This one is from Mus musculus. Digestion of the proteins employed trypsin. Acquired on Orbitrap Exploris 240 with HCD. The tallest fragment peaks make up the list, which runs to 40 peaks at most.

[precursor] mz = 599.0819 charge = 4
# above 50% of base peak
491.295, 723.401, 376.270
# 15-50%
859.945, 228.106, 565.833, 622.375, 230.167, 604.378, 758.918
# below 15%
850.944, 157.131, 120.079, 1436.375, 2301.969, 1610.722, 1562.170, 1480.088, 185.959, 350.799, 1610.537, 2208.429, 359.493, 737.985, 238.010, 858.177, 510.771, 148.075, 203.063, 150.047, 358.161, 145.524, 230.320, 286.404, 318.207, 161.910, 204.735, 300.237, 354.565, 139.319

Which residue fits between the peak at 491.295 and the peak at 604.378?
A difference of 113.083 is observed; it matches leucine or isoleucine (L/I), residue mass 113.084.

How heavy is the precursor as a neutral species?
M = (m/z − 1.00728) × 4 = 2392.298 Da.

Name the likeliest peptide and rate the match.
[TMT6plex]-EIFLRELISN[Deamidated]ASDALDK[TMT6plex] 98%

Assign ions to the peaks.
120.079: F immonium | 203.063: int. SN[Deamidated] | 230.167: tag ion | 376.270: y1 | 491.295: y2 | 565.833: b7 2+ | 604.378: y3 | 622.375: b8 2+ | 723.401: b10 2+ | 758.918: b11 2+ | 850.944: b13-H2O 2+ | 859.945: b13 2+

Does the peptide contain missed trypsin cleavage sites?
missed=1; after R5.

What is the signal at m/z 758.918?
That's b11 2+ at m/z 758.918, in other words the first 11 residues (EIFLRELISNA), charge 2+.